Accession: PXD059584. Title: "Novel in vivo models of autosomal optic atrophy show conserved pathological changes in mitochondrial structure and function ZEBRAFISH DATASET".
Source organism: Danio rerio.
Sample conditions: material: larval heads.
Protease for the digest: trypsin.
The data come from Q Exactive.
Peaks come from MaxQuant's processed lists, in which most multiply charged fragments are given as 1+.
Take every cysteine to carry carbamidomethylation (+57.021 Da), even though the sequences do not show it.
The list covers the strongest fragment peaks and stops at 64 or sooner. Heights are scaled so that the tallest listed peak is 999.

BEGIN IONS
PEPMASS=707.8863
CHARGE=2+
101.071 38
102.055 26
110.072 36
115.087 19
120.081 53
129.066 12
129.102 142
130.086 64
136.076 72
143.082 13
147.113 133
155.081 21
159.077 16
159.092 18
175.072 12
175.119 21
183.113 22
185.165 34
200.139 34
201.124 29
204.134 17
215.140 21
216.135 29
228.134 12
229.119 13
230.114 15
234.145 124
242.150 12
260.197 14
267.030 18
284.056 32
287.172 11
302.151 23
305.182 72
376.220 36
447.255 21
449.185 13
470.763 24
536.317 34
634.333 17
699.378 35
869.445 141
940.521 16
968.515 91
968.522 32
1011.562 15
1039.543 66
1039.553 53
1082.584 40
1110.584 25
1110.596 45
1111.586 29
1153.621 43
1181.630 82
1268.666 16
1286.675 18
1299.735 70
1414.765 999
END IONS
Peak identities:
y1 147.113
y2 234.145
y3 305.182
y4 376.220
y5 447.255
y11^2+ 536.317
y13 1299.735
b2 229.119
b8 869.445
b9 968.515
b10 1039.553
b11 1110.596
b12 1181.630
b13 1268.666
y1-H2O 129.102
y1-NH3 130.086
y2-H2O 216.135
y3-H2O 287.172
a2 201.124
a9 940.521
a10 1011.562
parent-NH3^2+ 699.378
parent 1414.765
int. AAS 230.114
int. IAG 242.150
imm(Q) 101.071
First choice: DLDRIAGQVAAASK, probability 0.99
PTMs: none
Formula: C59H103N19O21
Calculated monoisotopic mass: 1413.7576 Da
Error: +0.3 ppm
Species: Danio rerio
Stretches of unproven order: R4-Q8